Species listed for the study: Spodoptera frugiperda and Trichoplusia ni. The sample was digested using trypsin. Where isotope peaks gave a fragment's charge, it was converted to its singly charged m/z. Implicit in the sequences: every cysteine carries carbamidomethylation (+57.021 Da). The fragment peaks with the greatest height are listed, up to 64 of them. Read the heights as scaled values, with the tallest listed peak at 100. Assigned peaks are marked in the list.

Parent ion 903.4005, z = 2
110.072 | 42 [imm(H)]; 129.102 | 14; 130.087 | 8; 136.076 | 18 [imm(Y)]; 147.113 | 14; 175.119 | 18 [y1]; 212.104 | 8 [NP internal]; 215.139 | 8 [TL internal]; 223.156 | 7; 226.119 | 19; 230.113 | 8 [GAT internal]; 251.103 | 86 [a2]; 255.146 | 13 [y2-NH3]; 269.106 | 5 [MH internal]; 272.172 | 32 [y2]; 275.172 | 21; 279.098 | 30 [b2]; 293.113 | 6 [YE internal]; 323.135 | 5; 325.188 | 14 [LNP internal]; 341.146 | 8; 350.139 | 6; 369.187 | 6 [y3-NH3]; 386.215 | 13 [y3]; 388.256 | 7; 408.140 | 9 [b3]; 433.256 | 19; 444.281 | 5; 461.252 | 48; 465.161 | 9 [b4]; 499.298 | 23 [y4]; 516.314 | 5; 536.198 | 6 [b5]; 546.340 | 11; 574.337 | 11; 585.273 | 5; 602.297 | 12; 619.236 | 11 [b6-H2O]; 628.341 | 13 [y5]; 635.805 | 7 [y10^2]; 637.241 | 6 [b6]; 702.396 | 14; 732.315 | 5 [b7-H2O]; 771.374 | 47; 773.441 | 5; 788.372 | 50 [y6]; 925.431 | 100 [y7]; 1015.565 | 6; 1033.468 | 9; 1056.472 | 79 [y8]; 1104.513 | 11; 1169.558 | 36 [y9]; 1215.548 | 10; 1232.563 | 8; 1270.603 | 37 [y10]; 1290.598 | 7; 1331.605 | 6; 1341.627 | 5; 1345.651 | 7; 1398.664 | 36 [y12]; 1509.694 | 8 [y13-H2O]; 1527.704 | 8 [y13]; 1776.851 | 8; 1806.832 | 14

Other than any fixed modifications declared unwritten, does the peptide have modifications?
Modifications to report: none.

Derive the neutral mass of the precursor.
The neutral mass is 1804.786 Da, from (m/z − 1.00728) × 2.

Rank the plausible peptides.
DYEGATLMHCELNPR
Confidence in the match: confident, 99%

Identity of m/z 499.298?
m/z 499.298 is labelled y4, which refers to the last 4 residues (LNPR), charge 1+.